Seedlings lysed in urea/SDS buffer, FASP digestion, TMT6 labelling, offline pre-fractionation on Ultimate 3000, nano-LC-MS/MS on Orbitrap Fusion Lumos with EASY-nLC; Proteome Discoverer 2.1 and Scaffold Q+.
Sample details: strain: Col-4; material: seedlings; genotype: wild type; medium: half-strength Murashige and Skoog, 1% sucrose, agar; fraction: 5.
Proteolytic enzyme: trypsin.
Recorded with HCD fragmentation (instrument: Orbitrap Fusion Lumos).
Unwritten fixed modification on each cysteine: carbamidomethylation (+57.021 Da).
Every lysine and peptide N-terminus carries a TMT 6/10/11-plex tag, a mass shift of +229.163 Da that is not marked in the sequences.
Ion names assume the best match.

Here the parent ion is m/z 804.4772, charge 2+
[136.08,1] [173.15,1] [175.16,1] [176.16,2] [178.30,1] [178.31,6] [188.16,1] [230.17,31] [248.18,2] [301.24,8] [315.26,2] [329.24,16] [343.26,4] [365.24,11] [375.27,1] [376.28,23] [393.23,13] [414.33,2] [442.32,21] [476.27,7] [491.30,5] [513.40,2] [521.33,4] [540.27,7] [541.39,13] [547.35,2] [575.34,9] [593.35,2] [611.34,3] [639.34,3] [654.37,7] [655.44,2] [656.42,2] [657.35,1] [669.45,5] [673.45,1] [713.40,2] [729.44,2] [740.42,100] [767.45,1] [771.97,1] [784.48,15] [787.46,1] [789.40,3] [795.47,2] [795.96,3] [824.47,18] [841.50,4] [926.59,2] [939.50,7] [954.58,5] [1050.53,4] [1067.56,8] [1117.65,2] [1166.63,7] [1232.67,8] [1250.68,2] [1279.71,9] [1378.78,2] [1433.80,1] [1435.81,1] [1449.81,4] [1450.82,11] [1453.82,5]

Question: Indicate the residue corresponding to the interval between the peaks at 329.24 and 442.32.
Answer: A residue mass of 113.08, that of leucine or isoleucine (L/I), matches the observed gap of 113.08.

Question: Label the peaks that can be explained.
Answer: y1 376.28; y2 491.30; y3 654.37; y4 767.45; y5 824.47; y6 939.50; y7 1067.56; y8 1166.63; y9 1279.71; b1 329.24; b2 442.32; b3 541.39; b4 669.45; b5 784.48; b6 841.50; b7 954.58; b8 1117.65; b9 1232.67; y7-NH3 1050.53; a1 301.24; a2 414.33; a3 513.40; a7 926.59; prec-H2O++ 795.47; prec-NH3++ 795.96; imm(Y) 136.08; cleaved tag 230.17

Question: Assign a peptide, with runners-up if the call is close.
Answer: {"VLVQDGIYDK": 0.99}

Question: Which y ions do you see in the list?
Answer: y1, y2, y3, y4, y5, y6, y7, y8 and y9.

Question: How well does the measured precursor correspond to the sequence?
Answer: The error is +3.9 ppm relative to the theoretical m/z of 804.4741.

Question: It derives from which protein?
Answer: Succinate-semialdehyde dehydrogenase, mitochondrial (ALDH5F1, Q9SAK4), residues 337 to 346; it is shared, with other genes numbering 2.

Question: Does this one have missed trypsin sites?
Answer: Zero missed sites.